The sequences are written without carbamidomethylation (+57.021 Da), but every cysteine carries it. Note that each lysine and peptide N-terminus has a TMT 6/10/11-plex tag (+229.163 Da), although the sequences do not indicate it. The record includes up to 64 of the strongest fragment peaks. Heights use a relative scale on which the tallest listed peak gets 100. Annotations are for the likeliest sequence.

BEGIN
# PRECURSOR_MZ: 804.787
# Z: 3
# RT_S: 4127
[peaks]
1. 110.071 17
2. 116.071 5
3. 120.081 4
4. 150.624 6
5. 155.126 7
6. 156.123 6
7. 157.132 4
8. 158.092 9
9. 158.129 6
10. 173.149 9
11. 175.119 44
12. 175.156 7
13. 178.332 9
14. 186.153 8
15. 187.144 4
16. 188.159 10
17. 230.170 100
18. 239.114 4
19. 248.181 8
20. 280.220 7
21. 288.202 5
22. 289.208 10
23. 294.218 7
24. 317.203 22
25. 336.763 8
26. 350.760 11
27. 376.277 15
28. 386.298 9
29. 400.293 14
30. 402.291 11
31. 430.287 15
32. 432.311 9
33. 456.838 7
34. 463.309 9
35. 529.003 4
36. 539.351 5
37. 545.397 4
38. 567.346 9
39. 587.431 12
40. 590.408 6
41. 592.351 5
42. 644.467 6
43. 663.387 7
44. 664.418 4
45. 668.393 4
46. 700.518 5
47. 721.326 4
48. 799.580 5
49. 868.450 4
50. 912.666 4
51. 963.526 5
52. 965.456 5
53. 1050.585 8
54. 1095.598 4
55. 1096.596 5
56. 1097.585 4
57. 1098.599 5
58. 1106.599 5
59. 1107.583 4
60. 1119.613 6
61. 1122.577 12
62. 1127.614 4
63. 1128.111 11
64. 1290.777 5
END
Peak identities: [(175.119, "y1 +R"), (288.202, "y2 +L"), (1290.777, "y9"), (317.203, "b1 +S"), (430.287, "b2 +L"), (567.346, "b3 +H"), (668.393, "b4 +T"), (1122.577, "b8"), (1119.613, "b16^2"), (158.092, "y1-17"), (289.208, "a1"), (402.291, "a2"), (539.351, "a3"), (110.071, "Imm-H"), (120.081, "Imm-F"), (230.170, "cleaved tag")]
Likeliest peptide: SLHTLFGDKLCTVATLR, carrying a sodium ion in place of a proton (+21.982 Da) at an undetermined site, low, 40%
Neutral mass: 2411.339 Da

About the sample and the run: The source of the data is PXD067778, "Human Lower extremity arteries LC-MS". Species of origin: Homo sapiens. Recorded for this sample: material: lower extremity artery. The proteins underwent trypsin digestion. The spectra come from TripleTOF 5600, and fragmentation was by HCD.